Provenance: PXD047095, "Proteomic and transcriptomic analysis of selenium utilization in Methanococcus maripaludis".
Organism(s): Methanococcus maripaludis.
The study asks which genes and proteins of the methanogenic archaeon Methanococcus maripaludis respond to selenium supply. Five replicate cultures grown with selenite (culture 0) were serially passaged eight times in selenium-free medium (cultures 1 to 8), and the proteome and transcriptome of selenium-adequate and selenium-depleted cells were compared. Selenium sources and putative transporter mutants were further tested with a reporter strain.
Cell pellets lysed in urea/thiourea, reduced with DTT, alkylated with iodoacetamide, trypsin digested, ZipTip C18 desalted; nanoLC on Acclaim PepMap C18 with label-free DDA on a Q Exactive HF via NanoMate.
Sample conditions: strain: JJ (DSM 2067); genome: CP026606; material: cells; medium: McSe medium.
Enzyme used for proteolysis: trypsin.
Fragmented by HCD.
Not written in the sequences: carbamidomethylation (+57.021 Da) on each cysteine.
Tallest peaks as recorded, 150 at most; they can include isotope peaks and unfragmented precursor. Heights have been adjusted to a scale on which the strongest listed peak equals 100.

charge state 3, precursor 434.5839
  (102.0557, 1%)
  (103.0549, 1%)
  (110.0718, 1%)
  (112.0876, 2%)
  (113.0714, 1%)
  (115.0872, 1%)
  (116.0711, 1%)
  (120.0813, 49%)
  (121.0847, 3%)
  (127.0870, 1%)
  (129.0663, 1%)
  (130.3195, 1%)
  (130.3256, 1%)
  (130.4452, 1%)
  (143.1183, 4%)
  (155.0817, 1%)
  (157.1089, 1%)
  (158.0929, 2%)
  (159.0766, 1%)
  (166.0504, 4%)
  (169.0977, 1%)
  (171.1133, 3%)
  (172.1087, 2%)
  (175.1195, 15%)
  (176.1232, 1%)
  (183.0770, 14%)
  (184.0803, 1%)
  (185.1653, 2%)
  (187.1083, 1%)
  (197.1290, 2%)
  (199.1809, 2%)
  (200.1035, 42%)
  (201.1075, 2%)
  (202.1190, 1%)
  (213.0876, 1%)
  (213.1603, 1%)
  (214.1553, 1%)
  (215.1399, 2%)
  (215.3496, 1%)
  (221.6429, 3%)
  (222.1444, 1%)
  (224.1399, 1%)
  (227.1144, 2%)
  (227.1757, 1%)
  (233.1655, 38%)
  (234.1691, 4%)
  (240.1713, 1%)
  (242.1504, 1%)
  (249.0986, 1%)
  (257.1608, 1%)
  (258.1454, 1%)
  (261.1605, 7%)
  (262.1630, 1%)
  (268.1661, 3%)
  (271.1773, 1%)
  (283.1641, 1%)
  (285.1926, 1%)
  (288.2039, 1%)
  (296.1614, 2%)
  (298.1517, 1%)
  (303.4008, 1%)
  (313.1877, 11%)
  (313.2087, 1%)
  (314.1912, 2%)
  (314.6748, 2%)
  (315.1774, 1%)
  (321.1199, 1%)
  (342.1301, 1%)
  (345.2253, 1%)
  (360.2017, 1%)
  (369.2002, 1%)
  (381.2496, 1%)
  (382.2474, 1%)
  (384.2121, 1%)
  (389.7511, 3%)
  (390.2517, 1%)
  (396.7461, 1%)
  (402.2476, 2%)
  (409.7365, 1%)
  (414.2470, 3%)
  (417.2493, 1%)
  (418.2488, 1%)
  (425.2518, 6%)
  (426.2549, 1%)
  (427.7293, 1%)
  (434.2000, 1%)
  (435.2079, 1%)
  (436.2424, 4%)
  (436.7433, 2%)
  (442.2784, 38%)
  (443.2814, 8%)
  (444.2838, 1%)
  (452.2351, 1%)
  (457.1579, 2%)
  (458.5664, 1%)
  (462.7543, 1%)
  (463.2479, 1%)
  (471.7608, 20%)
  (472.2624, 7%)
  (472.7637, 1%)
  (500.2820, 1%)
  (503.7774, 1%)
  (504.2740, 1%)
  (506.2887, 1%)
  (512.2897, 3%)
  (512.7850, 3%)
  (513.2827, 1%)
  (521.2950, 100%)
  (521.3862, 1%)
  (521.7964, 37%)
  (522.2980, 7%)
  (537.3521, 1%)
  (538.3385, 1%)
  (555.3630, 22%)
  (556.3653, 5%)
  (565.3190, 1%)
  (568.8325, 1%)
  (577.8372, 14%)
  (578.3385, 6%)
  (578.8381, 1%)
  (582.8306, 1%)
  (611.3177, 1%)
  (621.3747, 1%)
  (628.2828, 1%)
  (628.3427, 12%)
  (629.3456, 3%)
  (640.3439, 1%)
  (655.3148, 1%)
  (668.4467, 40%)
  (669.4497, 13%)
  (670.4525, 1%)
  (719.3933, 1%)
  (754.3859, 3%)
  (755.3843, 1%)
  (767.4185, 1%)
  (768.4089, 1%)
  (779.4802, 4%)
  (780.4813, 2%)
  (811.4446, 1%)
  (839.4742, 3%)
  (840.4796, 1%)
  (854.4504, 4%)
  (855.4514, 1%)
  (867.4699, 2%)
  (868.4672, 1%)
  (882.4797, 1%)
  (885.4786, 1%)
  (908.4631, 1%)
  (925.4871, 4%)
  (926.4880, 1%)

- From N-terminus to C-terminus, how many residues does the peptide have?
  Peptide length = 11 residues.

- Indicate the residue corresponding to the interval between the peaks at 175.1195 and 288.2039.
  For a gap of 113.0844, the match is leucine or isoleucine (L/I), with residue mass 113.0841.

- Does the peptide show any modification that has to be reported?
  No.

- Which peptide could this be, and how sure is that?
  FIVASRPENLR
Probability correct: 0.99

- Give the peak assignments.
  175.1195 y(1)+, 288.2039 y(2)+, 402.2476 y(3)+, 628.3427 y(5)+, 314.6748 y(5)++, 436.2424 y(7)++, 471.7608 y(8)++, 521.2950 y(9)++, 577.8372 y(10)++, 261.1605 b(2)+, 157.1089 y(1)-H2O+, 158.0929 y(1)-NH3+, 271.1773 y(2)-NH3+, 513.2827 y(4)-H2O+, 611.3177 y(5)-NH3+, 767.4185 y(6)-NH3+, 384.2121 y(6)-NH3++, 854.4504 y(7)-NH3+, 427.7293 y(7)-NH3++, 925.4871 y(8)-NH3+, 462.7543 y(8)-H2O++, 463.2479 y(8)-NH3++, 512.2897 y(9)-H2O++, 512.7850 y(9)-NH3++, 568.8325 y(10)-H2O++, 882.4797 b(8)-H2O+, 233.1655 a(2)+, 143.1183 internal-VA-CO, 159.0766 internal-AS, 171.1133 internal-VA, 185.1653 internal-IV-CO, 213.1603 internal-IV, 258.1454 internal-VAS, 315.1774 internal-ASR, 414.2470 internal-VASR, 102.0557 imm. E, 112.0876 imm. R-NH3, 120.0813 imm. F, 121.0847 imm. F iso1, 176.1232 y(1)+ iso1, 234.1691 a(2)+ iso1, 262.1630 b(2)+ iso1, 436.7433 y(7)++ iso1, 472.2624 y(8)++ iso1, 472.7637 y(8)++ iso2, 521.7964 y(9)++ iso1, 522.2980 y(9)++ iso2, 578.3385 y(10)++ iso1, 578.8381 y(10)++ iso2, 629.3456 y(5)+ iso1, 855.4514 y(7)-NH3+ iso1, 926.4880 y(8)-NH3+ iso1

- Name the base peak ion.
  The m/z 521.2950 peak is y(9)++, meaning the last 9 residues (VASRPENLR), charge 2+.

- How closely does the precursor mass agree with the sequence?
  The theoretical value, m/z 434.5823, yields a relative error of +3.6 ppm.

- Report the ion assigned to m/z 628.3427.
  The ion at m/z 628.3427 is y(5)+, corresponding to the last 5 residues (PENLR), charge 1+.